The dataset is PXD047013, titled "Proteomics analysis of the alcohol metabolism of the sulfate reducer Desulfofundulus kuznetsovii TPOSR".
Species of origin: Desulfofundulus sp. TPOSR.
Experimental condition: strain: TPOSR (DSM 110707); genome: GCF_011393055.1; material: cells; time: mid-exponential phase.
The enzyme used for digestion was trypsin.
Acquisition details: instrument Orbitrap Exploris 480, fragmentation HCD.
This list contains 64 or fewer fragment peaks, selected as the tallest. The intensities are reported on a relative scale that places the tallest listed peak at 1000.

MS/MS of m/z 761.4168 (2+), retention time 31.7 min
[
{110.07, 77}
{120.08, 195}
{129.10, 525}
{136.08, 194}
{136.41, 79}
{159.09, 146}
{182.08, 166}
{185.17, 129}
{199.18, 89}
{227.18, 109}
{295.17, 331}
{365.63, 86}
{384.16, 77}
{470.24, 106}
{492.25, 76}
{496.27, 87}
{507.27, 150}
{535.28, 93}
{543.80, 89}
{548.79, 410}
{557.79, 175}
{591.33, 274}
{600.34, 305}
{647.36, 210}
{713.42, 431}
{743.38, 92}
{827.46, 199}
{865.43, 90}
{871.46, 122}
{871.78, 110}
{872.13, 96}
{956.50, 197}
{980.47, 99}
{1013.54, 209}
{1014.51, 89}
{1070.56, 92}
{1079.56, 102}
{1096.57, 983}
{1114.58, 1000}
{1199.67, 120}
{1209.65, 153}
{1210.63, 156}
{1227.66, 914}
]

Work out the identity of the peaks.
182.08 (y1 +Y), 295.17 (y2 +I), 600.34 (b6), 713.42 (b7 +I), 827.46 (b8 +N), 956.50 (b9 +E), 1013.54 (b10 +G), 507.27 (b10^2+), 1114.58 (b11 +T), 557.79 (b11^2+), 1227.66 (b12 +L), 470.24 (b9-NH3^2+), 1096.57 (b11-H2O), 548.79 (b11-H2O^2+), 1209.65 (b12-H2O), 1210.63 (b12-NH3), 1199.67 (a12), 199.18 (internal LI-CO), 227.18 (internal LI), 136.08 (imm(Y))

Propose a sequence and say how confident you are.
KAASELINEGTLIY
How sure: 99%

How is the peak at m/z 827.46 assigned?
That's b8 at m/z 827.46, in other words the first 8 residues (KAASELIN), charge 1+.

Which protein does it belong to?
Sulfite reductase (GFC01_10415, A0A6N7IRE7, Desulfofundulus thermobenzoicus), residues 43 to 56; number of other genes with the same peptide: 1.

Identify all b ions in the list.
b6, b7, b8, b9, b10, b11 and b12.